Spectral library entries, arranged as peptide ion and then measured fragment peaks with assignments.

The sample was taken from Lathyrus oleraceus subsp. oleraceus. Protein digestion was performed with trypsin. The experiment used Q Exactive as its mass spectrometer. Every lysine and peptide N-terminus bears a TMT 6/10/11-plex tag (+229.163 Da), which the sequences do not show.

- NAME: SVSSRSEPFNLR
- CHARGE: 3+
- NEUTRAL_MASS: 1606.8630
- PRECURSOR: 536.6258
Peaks
112.0760, 758 | 120.0813, 61 <immonium F> | 157.0972, 19 |
159.0916, 39 | 173.1496, 19 | 175.1189, 194 <y1> |
198.1236, 45 | 199.0715, 38 | 200.1393, 63 <int. NL-CO> |
217.1334, 183 <int. PF-CO> | 226.1186, 21 | 228.1342, 37 <int. NL> |
230.1701, 193 <whole tag> | 245.1283, 116 <int. PF> | 253.2458, 206 |
255.2544, 142 | 257.2605, 102 | 259.2691, 101 |
262.1188, 62 <int. FN> | 271.1764, 51 <y2-NH3> | 288.2031, 48 <y2> |
299.1917, 20 | 315.1771, 51 <y5-NH3++> | 316.1990, 27 |
317.2020, 266 <b1> | 359.1710, 230 <int. PFN> | 368.1926, 38 |
385.2191, 76 <y3-NH3> | 388.2755, 129 <a2> | 398.2603, 25 <b2-H2O> |
402.2457, 110 <y3> | 416.2704, 233 <b2> | 444.2608, 48 |
472.2551, 38 <int. PFNL> | 475.3075, 49 <a3> | 485.2923, 91 <b3-H2O> |
487.2501, 31 | 503.3024, 245 <b3> | 515.2609, 25 |
532.2875, 36 <y4-NH3> | 544.3286, 19 | 549.3143, 256 <y4> |
554.3143, 26 | 558.3076, 27 | 562.3392, 89 <a4> |
572.3240, 154 <b4-H2O> | 577.4066, 66 | 590.3345, 216 <b4> |
612.3140, 29 | 629.3421, 155 <y5-NH3> | 646.3667, 999 <y5> |
673.3718, 22 | 683.3572, 27 | 691.3821, 158 |
700.3828, 26 | 701.3694, 50 | 719.3766, 244 |
778.4131, 29 | 787.4137, 34 | 788.3986, 115 |
802.4550, 37 | 805.4249, 201 | 823.4361, 206 |
889.4898, 87
ID confidence: high, 90%